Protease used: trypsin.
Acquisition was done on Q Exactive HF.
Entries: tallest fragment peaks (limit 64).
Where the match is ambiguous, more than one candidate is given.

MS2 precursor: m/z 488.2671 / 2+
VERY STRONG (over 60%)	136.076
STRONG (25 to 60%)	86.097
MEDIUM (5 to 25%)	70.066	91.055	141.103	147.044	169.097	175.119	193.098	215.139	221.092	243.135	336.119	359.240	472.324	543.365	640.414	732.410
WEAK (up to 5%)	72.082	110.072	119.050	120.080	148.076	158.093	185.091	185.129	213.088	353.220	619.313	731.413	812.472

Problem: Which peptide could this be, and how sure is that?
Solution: YGDPAIAIR - 0.99

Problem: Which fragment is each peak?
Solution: imm(P) = 70.07, imm(L/I) = 86.10, imm(Y) = 136.08, PA-CO internal = 141.10, y1-NH3 = 158.09, PA internal = 169.10, y1 = 175.12, DP-CO internal = 185.09, AI internal = 185.13, a2 = 193.10, DP internal = 213.09, b2 = 221.09, b3 = 336.12, PAIA internal = 353.22, y3 = 359.24, y4 = 472.32, y5 = 543.37, y6 = 640.41